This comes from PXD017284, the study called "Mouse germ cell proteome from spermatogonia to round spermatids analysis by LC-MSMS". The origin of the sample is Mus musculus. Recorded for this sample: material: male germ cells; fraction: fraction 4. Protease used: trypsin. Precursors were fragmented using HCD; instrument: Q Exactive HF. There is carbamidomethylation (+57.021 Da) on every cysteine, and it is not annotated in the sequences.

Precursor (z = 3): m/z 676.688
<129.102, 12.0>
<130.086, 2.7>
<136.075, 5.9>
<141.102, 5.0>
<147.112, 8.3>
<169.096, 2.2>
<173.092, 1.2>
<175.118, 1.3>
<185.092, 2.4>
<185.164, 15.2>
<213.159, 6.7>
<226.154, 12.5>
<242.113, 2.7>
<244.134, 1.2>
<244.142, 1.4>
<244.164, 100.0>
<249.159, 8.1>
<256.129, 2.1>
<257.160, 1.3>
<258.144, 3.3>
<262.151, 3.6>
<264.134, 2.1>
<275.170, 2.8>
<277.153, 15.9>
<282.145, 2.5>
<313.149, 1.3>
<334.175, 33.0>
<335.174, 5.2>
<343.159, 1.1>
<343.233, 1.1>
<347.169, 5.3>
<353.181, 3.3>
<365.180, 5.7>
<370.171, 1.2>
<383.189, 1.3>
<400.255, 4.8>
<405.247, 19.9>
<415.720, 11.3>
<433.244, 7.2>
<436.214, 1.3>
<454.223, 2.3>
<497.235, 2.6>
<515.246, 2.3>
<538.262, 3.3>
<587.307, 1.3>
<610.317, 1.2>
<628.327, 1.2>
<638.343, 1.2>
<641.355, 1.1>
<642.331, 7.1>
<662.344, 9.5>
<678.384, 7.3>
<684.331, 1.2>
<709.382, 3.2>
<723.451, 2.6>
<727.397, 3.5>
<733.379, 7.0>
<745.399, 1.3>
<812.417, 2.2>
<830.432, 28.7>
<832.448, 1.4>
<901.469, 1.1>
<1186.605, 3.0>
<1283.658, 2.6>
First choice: LVSTATTAPPSTAPAGSGSVQK, probability 90%
Modified residues: none
Calculated monoisotopic mass: 2027.0535 Da
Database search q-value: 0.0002
Protein match: Transcription initiation factor TFIID subunit 6 (Taf6, Q62311)
Observed mass: 2027.042 Da
Order not fixed by the main ion series: L1-V2, S3-A8, P10-T12, G16-V20
Peaks accounted for:
  147.112 y1
  275.170 y2
  662.344 y7
  733.379 y8
  830.432 y9
  415.720 y9++
  901.469 y10
  1186.605 y13
  1283.658 y14
  642.331 y14++
  213.159 b2
  745.399 b8
  129.102 y1-H2O
  130.086 y1-NH3
  257.160 y2-H2O
  258.144 y2-NH3
  587.307 y6-H2O
  812.417 y9-H2O
  727.397 b8-H2O
  185.164 a2
  264.134 internal-PPS-H2O
  282.145 internal-PPS
  313.149 internal-PAGS
  353.181 internal-APPS
  370.171 internal-PAGSG
  383.189 internal-PPST